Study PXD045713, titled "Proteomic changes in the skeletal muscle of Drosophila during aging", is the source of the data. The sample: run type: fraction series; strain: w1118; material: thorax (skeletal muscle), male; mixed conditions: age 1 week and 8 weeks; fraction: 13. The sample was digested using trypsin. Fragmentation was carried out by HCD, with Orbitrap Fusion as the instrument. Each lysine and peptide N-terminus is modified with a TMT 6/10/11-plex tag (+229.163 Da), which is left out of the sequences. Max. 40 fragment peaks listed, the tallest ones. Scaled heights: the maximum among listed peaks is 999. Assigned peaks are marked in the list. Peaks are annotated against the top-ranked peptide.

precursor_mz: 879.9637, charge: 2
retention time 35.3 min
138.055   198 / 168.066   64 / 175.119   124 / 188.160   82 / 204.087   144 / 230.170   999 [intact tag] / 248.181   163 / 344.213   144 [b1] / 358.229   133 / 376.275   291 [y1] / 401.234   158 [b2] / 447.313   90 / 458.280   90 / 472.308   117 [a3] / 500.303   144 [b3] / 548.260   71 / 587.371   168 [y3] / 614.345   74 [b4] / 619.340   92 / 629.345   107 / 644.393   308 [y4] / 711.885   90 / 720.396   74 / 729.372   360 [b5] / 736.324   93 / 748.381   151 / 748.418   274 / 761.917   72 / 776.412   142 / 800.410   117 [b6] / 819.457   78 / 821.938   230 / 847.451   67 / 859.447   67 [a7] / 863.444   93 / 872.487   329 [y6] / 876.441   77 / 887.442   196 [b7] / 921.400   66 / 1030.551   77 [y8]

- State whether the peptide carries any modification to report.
  No reportable modification.

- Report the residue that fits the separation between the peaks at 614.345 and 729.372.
  Subtraction gives 115.027, which matches the residue mass of aspartate (D) (115.027).

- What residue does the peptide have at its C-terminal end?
  K, that is, lysine.

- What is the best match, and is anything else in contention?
  NGVNDASPMGPNK
Probability: 99%

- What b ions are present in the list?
  b1, b2, b3, b4, b5, b6 and b7.

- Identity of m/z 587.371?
  m/z 587.371 is identified as y3, representing the last 3 residues (PNK), charge 1+.

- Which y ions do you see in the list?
  y1, y3, y4, y6 and y8.